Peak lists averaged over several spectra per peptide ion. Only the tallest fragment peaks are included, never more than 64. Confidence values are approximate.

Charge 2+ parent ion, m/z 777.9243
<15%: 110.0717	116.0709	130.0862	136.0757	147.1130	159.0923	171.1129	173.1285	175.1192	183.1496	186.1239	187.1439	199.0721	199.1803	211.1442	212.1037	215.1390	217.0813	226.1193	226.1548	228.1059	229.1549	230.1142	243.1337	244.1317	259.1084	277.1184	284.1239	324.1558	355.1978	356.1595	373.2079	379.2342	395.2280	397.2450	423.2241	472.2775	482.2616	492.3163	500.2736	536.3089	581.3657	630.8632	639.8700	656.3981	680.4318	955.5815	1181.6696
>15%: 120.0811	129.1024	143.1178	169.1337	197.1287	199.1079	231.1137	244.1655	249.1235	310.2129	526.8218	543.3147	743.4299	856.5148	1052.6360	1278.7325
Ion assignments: 147.1130: y_1 +K | 244.1655: y_2 +P | 373.2079: y_3 +E | 472.2775: y_4 +V | 543.3147: y_5 +A | 656.3981: y_6 +I | 743.4299: y_7 +S | 856.5148: y_8 +I | 955.5815: y_9 +V | 1052.6360: y_10 +P | 526.8218: y_10++ | 1181.6696: y_11 +E | 1278.7325: y_12 +P | 639.8700: y_12++ | 277.1184: b_2 +EF | 129.1024: y_1-H2O | 130.0862: y_1-NH3 | 226.1548: y_2-H2O | 355.1978: y_3-H2O | 630.8632: y_12-H2O++ | 259.1084: b_2-H2O | 356.1595: b_3-H2O | 249.1235: a_2 | 143.1178: internal AV-CO | 169.1337: internal PV-CO | 171.1129: internal AV | 197.1287: internal PV | 310.2129: internal PVI | 324.1558: internal PEP | 397.2450: internal PVIS | 423.2241: internal PEPV | 536.3089: internal PEPVI | 581.3657: internal PVISIA | 120.0811: immonium F
Sequence: EFPEPVISIAVEPK, 99%
Modified residues: none
Explained intensity: 73%
Organism: Escherichia coli
Order not shown by the fragments: E1-F2

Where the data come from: Species: Escherichia coli. Peptides were fragmented with HCD.